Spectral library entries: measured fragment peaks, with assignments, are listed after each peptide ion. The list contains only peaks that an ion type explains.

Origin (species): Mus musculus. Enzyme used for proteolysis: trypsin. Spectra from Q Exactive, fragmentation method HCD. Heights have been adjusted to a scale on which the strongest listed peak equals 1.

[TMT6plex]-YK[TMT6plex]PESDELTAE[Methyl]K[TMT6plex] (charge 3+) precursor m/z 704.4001
173.09 [0.02] = int. TA
227.10 [0.04] = int. PE
230.17 [1.00] = tag ion
365.24 [0.06] = a1
375.75 [0.14] = b2++
376.28 [0.36] = y1
393.23 [0.14] = b1
455.32 [0.02] = int. K[TMT6plex]P
488.80 [0.22] = b4++
519.33 [0.30] = y2
532.31 [0.05] = b5++
589.83 [0.87] = b6++
590.37 [0.30] = y3
654.35 [0.46] = b7++
691.42 [0.31] = y4
698.39 [0.05] = precursor-H2O+++
698.73 [0.08] = precursor-NH3+++
710.89 [0.15] = b8++
750.49 [0.09] = b2
752.41 [0.12] = b9-H2O++
761.41 [0.08] = b9++
788.42 [0.02] = b10-NH3++
796.93 [0.04] = b10++
804.50 [0.11] = y5
859.98 [0.02] = y11++
860.48 [0.03] = y11++ iso1
915.53 [0.04] = y6-H2O
933.54 [0.12] = y6
1048.57 [0.02] = y7
1135.61 [0.04] = y8
1178.65 [0.02] = b6
1361.70 [0.07] = y10
1362.70 [0.07] = y10 iso1
Conf.: 90%

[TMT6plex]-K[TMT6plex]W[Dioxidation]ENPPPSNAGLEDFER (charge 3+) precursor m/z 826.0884
120.08 [0.07] = immonium F
158.09 [0.05] = y1-NH3
167.12 [0.03] = int. PP-CO
175.12 [0.28] = y1
195.11 [0.04] = int. PP
230.17 [0.27] = tag ion
277.12 [0.03] = int. FE
396.19 [0.04] = int. PPSN
403.25 [0.11] = b2++
451.23 [0.41] = y3
467.77 [0.36] = b3++
515.79 [0.04] = b4-H2O++
516.28 [0.15] = b4-NH3++
524.80 [1.00] = b4++
559.43 [0.03] = a1
566.26 [0.11] = y4
573.32 [0.47] = b5++
587.43 [0.08] = b1
617.79 [0.04] = y11++
621.85 [0.04] = b6++
666.32 [0.17] = y12++
695.30 [0.05] = y5
714.84 [0.04] = y13++
777.50 [0.03] = a2
805.50 [0.03] = b2
834.94 [0.03] = b11++
865.40 [0.13] = y7
906.55 [0.05] = a3
934.54 [0.06] = b3
936.44 [0.08] = y8
1020.59 [0.05] = a4
1048.58 [0.31] = b4
1050.48 [0.04] = y9
1137.52 [0.08] = y10
1234.57 [0.20] = y11
1331.62 [0.14] = y12
1428.68 [0.09] = y13
Conf.: 90%

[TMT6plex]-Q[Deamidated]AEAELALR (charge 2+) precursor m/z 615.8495
102.06 [0.13] = immonium E
112.09 [0.16] = immonium R-NH3
157.11 [0.07] = y1-H2O
158.09 [0.22] = y1-NH3
175.12 [1.00] = y1
230.17 [0.85] = tag ion
271.18 [0.10] = y2-NH3
288.20 [0.09] = y2
331.22 [0.18] = a1
359.21 [0.21] = b1
430.25 [0.09] = b2
472.33 [0.20] = y4
559.29 [0.19] = b3
630.33 [0.31] = b4
672.41 [0.14] = y6
731.38 [0.08] = a5
759.37 [0.39] = b5
844.46 [0.03] = a6
872.46 [0.22] = b6
943.49 [0.17] = b7
Conf.: 99%

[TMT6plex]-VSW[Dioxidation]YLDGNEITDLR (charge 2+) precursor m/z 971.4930
112.09 [0.03] = immonium R-NH3
136.08 [0.03] = immonium Y
157.11 [0.02] = y1-H2O
158.09 [0.08] = y1-NH3
175.12 [0.31] = y1
201.12 [0.03] = int. LD-CO
217.08 [0.01] = int. TD
229.12 [0.02] = int. LD
230.17 [0.58] = tag ion
270.19 [0.02] = y2-H2O
271.18 [0.10] = y2-NH3
288.20 [1.00] = y2
301.11 [0.02] = int. GNE
301.24 [0.19] = a1
306.11 [0.02] = int. SW[Dioxidation]
329.24 [0.20] = b1
386.20 [0.01] = y3-NH3
388.28 [0.02] = a2
403.23 [0.02] = y3
416.27 [0.05] = b2
469.17 [0.02] = int. SW[Dioxidation]Y
487.25 [0.02] = y4-NH3
606.34 [0.05] = a3
616.33 [0.02] = b3-H2O
617.36 [0.05] = y5
634.34 [0.12] = b3
769.41 [0.08] = a4
797.40 [0.10] = b4
882.49 [0.02] = a5
910.49 [0.06] = b5
917.47 [0.21] = y8
1025.51 [0.15] = b6
1032.49 [0.02] = y9
1082.53 [0.02] = b7
1196.58 [0.02] = b8
1308.63 [0.01] = y11
1325.62 [0.05] = b9
1509.68 [0.02] = y12-NH3
1510.69 [0.02] = y12-NH3 iso1
1654.78 [0.03] = b12
Conf.: 90%

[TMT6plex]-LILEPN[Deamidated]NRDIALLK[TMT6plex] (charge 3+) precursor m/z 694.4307
102.06 [0.07] = immonium E
230.17 [1.00] = tag ion
271.15 [0.06] = int. NR
315.26 [0.29] = a1
343.25 [0.71] = b1
376.28 [0.34] = y1
386.18 [0.10] = int. N[Deamidated]NR
428.34 [0.07] = a2
456.34 [0.43] = b2
489.36 [0.18] = y2
541.43 [0.04] = a3
569.42 [0.28] = b3
577.86 [0.13] = y8-NH3++
586.37 [1.00] = y8++
602.45 [0.13] = y3
643.88 [0.04] = y9++
670.47 [0.06] = a4
673.48 [0.15] = y4
683.90 [0.04] = y10-NH3++
684.40 [0.04] = y10-NH3++ iso1
692.41 [0.08] = y10++
698.47 [0.46] = b4
786.57 [0.08] = y5
901.59 [0.04] = y6
902.60 [0.04] = y6 iso1
910.55 [0.19] = b6
Conf.: 99%